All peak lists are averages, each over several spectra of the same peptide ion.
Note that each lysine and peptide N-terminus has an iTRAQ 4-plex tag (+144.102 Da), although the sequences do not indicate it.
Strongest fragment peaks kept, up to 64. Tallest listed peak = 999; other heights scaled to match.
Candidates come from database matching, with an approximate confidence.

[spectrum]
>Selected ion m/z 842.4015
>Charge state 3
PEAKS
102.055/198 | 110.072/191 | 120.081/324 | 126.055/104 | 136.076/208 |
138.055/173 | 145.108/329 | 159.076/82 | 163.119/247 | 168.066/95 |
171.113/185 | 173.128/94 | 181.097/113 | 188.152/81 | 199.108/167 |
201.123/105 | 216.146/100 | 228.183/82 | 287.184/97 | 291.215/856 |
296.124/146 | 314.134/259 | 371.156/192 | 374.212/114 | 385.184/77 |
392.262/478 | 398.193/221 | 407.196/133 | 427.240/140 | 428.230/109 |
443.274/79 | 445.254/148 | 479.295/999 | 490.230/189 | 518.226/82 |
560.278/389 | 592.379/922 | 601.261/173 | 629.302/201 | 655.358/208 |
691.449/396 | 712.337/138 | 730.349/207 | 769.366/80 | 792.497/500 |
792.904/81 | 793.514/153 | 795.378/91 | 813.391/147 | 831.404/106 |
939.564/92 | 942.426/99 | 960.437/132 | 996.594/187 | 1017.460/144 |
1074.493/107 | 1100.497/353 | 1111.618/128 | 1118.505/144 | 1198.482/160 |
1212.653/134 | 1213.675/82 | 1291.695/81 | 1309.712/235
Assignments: 291.22 -> y1, 392.26 -> y2, 479.30 -> y3, 592.38 -> y4, 691.45 -> y5, 792.50 -> y6, 939.56 -> y7, 996.59 -> y8, 1111.62 -> y9, 1212.65 -> y10, 1309.71 -> y11, 655.36 -> y11++, 216.15 -> b1, 287.18 -> b2, 374.21 -> b3, 445.25 -> b4, 560.28 -> b5, 1291.70 -> y11-H2O, 427.24 -> b4-H2O, 629.30 -> b6-H3PO4, 730.35 -> b7-H3PO4, 831.40 -> b8-H3PO4, 960.44 -> b9-H3PO4, 1017.46 -> b10-H3PO4, 1118.51 -> b11-H3PO4, 1198.48 -> b11-H2O, 188.15 -> a1, 159.08 -> int(AS), 171.11 -> int(TP-CO), 173.13 -> int(TV-CO), 181.10 -> int(TP-H2O), 199.11 -> int(TP), 201.12 -> int(TV), 296.12 -> int(PTD-H2O), 314.13 -> int(PTD), 371.16 -> int(PTDG), 518.23 -> int(PTDGF), 102.06 -> immonium E, 120.08 -> immonium F, 145.11 -> intact tag, 793.51 -> y6 13C, 1213.68 -> y10 13C
Assignment: AASADS[Phospho]TTEGTPTDGFTVLSTK
Reliability: fair
Alternative assignments: AASADST[Phospho]TEGTPTDGFTVLSTK - speculative; AASADSTT[Phospho]EGTPTDGFTVLSTK - speculative
From protein: Core histone macro-H2A.1 (Macroh2a1, Q9QZQ8)
Protein positions: 168-189

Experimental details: The sample comes from Mus musculus. Fragmentation by HCD.